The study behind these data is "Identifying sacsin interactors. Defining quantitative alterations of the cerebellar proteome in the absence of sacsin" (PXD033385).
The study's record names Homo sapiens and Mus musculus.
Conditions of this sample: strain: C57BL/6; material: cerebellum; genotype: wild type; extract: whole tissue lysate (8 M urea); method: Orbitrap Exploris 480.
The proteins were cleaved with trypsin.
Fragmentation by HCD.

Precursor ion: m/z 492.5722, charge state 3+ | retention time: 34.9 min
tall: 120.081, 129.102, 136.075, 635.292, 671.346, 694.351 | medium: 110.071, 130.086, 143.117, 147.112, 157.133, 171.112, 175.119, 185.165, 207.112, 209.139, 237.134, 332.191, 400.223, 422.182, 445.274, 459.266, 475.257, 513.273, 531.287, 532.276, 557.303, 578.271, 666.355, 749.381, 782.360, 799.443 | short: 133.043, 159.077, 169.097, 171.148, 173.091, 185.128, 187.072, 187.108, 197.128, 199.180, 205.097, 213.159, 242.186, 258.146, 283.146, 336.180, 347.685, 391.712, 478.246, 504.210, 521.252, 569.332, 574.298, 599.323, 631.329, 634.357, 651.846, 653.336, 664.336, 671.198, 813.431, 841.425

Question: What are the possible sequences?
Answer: RSSLSYFGGVC(cam)SR
Reliability: very high, 99%

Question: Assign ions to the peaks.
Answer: 120.081 -> imm. F | 133.043 -> imm. C(cam) | 136.075 -> imm. Y | 175.119 -> y1 | 422.182 -> y3 | 513.273 -> b5-H2O | 521.252 -> y4 | 531.287 -> b5 | 578.271 -> y5 | 635.292 -> y6 | 666.355 -> a6 | 694.351 -> b6 | 782.360 -> y7 | 841.425 -> b7